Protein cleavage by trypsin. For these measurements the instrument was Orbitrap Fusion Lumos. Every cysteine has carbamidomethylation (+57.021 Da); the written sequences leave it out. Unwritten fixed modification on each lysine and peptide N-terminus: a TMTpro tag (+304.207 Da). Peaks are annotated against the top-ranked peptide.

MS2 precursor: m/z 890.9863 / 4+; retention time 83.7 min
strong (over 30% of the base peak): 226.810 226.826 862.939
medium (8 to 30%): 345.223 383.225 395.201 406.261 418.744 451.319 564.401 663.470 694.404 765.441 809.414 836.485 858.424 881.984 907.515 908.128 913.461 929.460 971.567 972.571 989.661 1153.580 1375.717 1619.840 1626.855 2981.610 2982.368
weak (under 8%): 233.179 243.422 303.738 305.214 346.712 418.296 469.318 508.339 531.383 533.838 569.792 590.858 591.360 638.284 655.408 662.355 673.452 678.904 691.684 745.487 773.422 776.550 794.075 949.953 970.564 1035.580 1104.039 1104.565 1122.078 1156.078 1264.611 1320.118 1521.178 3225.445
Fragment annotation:
  451.319 y1+ +K
  564.401 y2+ +L
  663.470 y3+ +V
  776.550 y4+ +I
  989.661 y6+ +VN
  469.318 b3++ +SKL
  533.838 b4++ +E
  590.858 b5++ +N
  765.441 b8++ +MFA
  1104.039 b14++
  1153.580 b15++ +V
  1626.855 b9-NH3+
  305.214 tag ion
  591.360 b5++ iso1
Best candidate: SKLENMFANM[Oxidation]TEGEVHEVNIVLK
Assignment confidence: 55%
Not ruled out: SKLENM[Oxidation]FANMTEGEVHEVNIVLK (confidence 45%)
Precursor neutral mass: 3559.916 Da